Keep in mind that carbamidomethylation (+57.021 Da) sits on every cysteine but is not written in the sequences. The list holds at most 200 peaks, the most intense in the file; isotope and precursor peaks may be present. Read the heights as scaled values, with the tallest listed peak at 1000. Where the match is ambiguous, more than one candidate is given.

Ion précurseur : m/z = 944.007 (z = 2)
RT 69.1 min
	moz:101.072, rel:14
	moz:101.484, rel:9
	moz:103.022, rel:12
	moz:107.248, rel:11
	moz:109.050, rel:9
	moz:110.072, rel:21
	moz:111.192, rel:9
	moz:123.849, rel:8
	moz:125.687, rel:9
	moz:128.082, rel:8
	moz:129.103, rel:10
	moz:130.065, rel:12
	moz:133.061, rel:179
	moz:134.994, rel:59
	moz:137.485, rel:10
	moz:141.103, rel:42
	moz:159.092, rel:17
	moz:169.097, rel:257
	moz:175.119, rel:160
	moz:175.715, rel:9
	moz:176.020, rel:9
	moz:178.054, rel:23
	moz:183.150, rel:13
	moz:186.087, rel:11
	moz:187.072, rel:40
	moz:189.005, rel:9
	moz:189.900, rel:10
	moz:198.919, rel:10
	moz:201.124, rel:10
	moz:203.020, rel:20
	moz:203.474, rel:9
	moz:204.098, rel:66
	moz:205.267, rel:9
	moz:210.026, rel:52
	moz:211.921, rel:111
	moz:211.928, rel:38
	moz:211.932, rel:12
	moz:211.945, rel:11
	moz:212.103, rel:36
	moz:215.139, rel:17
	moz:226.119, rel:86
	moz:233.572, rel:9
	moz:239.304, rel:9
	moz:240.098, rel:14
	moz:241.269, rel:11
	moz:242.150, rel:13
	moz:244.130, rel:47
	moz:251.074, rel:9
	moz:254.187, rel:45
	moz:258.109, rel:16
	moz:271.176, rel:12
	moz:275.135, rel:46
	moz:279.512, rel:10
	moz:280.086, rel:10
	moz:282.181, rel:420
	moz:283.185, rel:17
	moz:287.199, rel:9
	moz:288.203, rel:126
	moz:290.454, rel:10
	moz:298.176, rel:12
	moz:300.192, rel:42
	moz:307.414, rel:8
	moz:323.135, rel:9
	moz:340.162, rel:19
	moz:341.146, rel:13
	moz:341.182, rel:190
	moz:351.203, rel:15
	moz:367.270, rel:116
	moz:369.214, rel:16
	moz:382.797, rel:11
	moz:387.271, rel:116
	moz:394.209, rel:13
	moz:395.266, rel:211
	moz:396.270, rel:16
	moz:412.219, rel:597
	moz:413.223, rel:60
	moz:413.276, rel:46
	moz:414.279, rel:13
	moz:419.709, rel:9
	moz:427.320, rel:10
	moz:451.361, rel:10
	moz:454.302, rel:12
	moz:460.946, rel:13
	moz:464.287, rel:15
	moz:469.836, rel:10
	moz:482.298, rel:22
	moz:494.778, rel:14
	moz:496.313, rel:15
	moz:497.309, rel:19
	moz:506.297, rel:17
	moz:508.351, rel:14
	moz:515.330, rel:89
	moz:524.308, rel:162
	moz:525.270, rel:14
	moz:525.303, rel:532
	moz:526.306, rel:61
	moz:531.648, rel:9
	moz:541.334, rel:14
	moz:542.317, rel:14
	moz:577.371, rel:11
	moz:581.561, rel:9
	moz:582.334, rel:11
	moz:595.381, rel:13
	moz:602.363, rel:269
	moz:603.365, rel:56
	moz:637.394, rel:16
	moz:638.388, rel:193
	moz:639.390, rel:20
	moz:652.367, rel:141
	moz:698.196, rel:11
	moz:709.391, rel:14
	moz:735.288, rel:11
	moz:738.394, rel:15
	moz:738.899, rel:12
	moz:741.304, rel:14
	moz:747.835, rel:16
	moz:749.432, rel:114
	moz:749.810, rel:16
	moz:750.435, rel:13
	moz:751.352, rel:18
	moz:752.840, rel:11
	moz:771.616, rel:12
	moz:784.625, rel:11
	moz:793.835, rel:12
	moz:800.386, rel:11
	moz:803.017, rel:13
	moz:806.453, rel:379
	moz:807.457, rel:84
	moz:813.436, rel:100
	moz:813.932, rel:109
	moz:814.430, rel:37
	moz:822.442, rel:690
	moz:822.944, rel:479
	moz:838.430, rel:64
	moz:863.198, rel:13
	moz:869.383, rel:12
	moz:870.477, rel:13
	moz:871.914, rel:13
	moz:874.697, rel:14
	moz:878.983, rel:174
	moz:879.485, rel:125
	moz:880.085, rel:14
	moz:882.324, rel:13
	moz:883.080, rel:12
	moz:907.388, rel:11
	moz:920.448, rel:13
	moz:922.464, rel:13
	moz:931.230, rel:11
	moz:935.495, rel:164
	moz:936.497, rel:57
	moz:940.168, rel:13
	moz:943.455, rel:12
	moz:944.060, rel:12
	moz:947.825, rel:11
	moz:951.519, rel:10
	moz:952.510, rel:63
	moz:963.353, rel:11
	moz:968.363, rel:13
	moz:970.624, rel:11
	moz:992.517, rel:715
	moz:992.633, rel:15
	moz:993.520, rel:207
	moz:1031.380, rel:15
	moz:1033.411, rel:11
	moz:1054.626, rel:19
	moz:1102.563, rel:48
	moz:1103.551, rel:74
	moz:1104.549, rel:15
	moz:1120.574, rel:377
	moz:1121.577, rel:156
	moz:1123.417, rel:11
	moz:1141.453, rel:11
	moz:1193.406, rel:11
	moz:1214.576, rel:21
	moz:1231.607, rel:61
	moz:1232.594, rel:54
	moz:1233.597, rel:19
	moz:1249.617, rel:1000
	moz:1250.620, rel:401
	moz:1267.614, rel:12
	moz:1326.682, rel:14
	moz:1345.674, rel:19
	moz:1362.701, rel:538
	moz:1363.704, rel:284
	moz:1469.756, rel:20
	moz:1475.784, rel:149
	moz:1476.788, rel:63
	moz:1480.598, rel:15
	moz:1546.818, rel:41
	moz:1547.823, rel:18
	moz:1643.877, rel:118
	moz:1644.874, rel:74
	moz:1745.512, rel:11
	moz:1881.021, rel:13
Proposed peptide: [Carbamyl]-SLPALIEQGEGFSQVLR, probability 99%
Modifications: carbamylation on the N-terminus
Chemical formula: C83H135N23O27
Calculated mass: 1885.9898 Da
Matched intensity: 83%
Bonds covered: 16 of 16
Organism: Homo sapiens
Precursor neutral mass: 1885.999 Da
Residues the ladder does not order: none
Peak assignments: [(101.072, "imm(Q)"), (141.103, "internal PA-CO"), (169.097, "internal PA"), (175.119, "y1"), (186.087, "internal QG"), (187.072, "internal GE"), (226.119, "b2-H2O"), (240.098, "internal EQ-H2O"), (244.130, "b2"), (258.109, "internal EQ"), (271.176, "y2-NH3"), (282.181, "internal LPA"), (283.185, "internal LPA iso1"), (288.203, "y2"), (341.182, "b3"), (387.271, "y3"), (394.209, "b4-H2O"), (395.266, "internal LPAL"), (396.270, "internal LPAL iso1"), (412.219, "b4"), (413.223, "b4 iso1"), (497.309, "a5"), (515.330, "y4"), (524.308, "internal PALIE"), (525.303, "b5"), (526.306, "b5 iso1"), (602.363, "y5"), (603.365, "y5 iso1"), (638.388, "b6"), (639.390, "b6 iso1"), (652.367, "internal PALIEQ"), (738.394, "y13(2+)"), (738.899, "y13(2+) iso1"), (749.432, "y6"), (750.435, "y6 iso1"), (806.453, "y7"), (807.457, "y7 iso1"), (813.436, "y15-H2O(2+)"), (813.932, "y15-NH3(2+)"), (814.430, "y15-NH3(2+) iso1"), (822.442, "y15(2+)"), (822.944, "y15(2+) iso1"), (870.477, "y16-NH3(2+)"), (878.983, "y16(2+)"), (879.485, "y16(2+) iso1"), (935.495, "y8"), (936.497, "y8 iso1"), (952.510, "b9"), (992.517, "y9"), (993.520, "y9 iso1"), (1102.563, "y10-H2O"), (1103.551, "y10-NH3"), (1104.549, "y10-NH3 iso1"), (1120.574, "y10"), (1121.577, "y10 iso1"), (1231.607, "y11-H2O"), (1232.594, "y11-NH3"), (1233.597, "y11-NH3 iso1"), (1249.617, "y11"), (1250.620, "y11 iso1"), (1345.674, "y12-NH3"), (1362.701, "y12"), (1363.704, "y12 iso1"), (1475.784, "y13"), (1476.788, "y13 iso1"), (1546.818, "y14"), (1547.823, "y14 iso1"), (1643.877, "y15"), (1644.874, "y15 iso1")]

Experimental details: Organism(s): Homo sapiens. Sample details: strain: U2OS; material: cells; method: Q Exactive HF; fraction: F5. The proteins had been digested by trypsin. Precursors were fragmented using HCD.